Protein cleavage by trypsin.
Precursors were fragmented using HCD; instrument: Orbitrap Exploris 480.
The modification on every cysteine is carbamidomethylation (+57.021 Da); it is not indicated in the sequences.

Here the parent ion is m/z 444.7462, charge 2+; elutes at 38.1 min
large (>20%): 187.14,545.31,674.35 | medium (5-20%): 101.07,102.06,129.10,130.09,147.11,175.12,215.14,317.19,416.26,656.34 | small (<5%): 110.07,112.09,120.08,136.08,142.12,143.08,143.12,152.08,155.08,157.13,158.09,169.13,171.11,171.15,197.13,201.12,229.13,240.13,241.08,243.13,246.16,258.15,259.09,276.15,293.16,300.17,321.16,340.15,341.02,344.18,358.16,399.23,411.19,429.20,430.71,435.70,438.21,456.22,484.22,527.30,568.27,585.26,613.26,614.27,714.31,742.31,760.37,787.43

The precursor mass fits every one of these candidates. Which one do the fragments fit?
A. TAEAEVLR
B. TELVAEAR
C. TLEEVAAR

It's C: TLEEVAAR.

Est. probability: 90%
Fragment ions: a2 = 187.14, y6 = 674.35, y5 = 545.31, b2 = 215.14, y4 = 416.26, y1 = 175.12, y3 = 317.19, y6-H2O = 656.34, imm. E = 102.06, int. VA-CO = 143.12, y3-NH3 = 300.17, y7 = 787.43, y5-H2O = 527.30, int. EE = 259.09, y2 = 246.16, y1-NH3 = 158.09, y2-NH3 = 229.13, int. LE = 243.13, int. EEV = 358.16, int. EEV-H2O = 340.15, b3 = 344.18, b2-H2O = 197.13, int. EE-H2O = 241.08, int. VA = 171.11, int. EEVA = 429.20, int. AA = 143.08, y4-NH3 = 399.23, imm. R-NH3 = 112.09